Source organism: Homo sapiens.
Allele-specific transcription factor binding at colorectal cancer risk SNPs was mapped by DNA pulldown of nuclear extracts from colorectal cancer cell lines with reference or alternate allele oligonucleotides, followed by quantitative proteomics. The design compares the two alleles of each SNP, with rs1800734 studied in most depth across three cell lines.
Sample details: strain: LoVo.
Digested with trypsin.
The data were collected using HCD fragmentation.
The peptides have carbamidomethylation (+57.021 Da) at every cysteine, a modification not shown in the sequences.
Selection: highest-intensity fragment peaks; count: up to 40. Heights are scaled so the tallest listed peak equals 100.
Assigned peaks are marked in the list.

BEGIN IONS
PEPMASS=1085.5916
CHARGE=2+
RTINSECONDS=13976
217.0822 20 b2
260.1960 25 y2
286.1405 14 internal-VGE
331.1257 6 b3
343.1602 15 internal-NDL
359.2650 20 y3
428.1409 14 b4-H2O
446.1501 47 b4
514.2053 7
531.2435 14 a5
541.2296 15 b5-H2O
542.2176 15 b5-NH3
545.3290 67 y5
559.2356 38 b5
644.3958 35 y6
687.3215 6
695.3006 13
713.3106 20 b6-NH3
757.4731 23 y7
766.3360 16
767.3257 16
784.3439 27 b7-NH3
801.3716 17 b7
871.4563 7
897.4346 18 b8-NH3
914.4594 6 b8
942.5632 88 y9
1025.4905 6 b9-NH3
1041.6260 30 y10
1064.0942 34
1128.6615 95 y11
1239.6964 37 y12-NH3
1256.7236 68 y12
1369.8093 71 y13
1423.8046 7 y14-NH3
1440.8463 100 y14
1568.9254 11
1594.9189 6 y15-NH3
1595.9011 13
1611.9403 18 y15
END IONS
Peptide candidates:
- SENDLK[Carbamyl]ALQSVGQIVGEVLK	99%
Modified residues: carbamylation on K6 | Calculated monoisotopic mass: 2169.1641 Da | Matched intensity: 89% | Bonds covered: 15 of 19 | Source protein: 26S proteasome regulatory subunit 10B (PSMC6, P62333) | Measured neutral mass: 2169.169 Da | Order not shown by the fragments: S1-E2, G12-Q13, G16-E17, L19-K20